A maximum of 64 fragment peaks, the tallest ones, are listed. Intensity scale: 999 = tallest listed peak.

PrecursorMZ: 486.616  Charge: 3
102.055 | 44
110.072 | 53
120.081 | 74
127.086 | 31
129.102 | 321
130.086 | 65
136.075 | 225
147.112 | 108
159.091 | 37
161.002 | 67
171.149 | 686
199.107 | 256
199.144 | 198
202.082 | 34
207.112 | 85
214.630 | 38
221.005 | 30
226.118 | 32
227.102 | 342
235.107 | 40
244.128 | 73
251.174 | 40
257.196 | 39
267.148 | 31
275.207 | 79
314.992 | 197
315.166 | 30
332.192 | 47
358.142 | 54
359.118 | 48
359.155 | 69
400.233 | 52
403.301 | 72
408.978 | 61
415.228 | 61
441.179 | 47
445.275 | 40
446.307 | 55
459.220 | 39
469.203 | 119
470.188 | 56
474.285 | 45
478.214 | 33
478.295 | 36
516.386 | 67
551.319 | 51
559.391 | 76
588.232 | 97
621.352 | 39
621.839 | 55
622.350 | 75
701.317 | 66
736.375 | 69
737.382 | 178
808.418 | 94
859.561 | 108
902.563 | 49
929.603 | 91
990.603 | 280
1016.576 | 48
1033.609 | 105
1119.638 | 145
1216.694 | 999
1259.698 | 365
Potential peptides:
1) VVPEMTEILK[Carbamyl]KK, probability 75%
Ion assignments:
| m/z | ion |
|---|---|
| 171.149 | a2 |
| 1259.698 | y10 |
| 129.102 | y1-H2O |
| 199.144 | b2 |
| 147.112 | y1 |
| 1033.609 | y8 |
| 588.232 | internal PEMTE |
| 275.207 | y2 |
| 559.391 | y4 |
| 701.317 | internal PEMTEI |
| 130.086 | y1-NH3 |
| 446.307 | y3 |
| 621.839 | y10-NH3^2 |
| 358.142 | internal PEM |
| 902.563 | y7 |
| 1016.576 | y8-NH3 |
| 102.055 | E immonium |
| 257.196 | y2-H2O |
| 621.352 | y10-H2O^2 |

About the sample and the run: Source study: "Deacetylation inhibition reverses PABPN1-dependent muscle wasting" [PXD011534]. Origin (species): Mus musculus. Recorded for this sample: genotype: PABPN1 knockdown (shRNA); extract: acetyl-lysine peptide enrichment. Proteolysis was carried out with trypsin. Mass spectrometer: Q Exactive.